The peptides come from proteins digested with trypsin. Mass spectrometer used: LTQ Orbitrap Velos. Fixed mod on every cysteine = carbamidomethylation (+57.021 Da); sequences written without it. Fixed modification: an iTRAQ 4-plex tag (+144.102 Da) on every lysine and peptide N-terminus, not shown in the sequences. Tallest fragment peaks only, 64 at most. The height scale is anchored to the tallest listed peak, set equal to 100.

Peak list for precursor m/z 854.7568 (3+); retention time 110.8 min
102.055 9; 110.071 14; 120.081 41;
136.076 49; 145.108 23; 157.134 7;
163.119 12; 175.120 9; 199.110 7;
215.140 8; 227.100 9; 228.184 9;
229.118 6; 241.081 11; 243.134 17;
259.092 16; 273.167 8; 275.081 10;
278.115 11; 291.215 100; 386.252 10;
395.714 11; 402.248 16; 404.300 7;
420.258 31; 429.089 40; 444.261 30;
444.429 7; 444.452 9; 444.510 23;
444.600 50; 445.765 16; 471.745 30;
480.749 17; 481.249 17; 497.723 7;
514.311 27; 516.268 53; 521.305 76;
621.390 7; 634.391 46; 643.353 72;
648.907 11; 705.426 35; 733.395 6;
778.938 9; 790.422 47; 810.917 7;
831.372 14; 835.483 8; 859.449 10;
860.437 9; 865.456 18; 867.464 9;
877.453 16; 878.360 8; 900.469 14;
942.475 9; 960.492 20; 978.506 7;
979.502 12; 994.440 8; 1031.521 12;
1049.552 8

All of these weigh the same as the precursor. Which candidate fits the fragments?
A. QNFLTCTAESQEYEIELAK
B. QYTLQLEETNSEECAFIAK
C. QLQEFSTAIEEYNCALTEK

Final answer: C, QLQEFSTAIEEYNCALTEK. The matched b and y ions number 2 for A, 2 for B and 14 for C.

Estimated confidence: secure, 99%
Ions assigned: 102.055 -> E immonium | 120.081 -> F immonium | 136.076 -> Y immonium | 145.108 -> whole tag | 215.140 -> internal-LT | 241.081 -> internal-EE-18 | 243.134 -> internal-IE | 259.092 -> internal-EE | 273.167 -> b1 | 275.081 -> internal-NC | 278.115 -> internal-YN | 291.215 -> y1 | 386.252 -> b2 | 402.248 -> y2-18 | 420.258 -> y2 | 481.249 -> y7-18^2 | 514.311 -> b3 | 521.305 -> y3 | 634.391 -> y4 | 643.353 -> b4 | 705.426 -> y5 | 790.422 -> b5 | 859.449 -> b6-18 | 865.456 -> y6 | 877.453 -> b6 | 978.506 -> b7 | 979.502 -> y7 | 1031.521 -> b8-18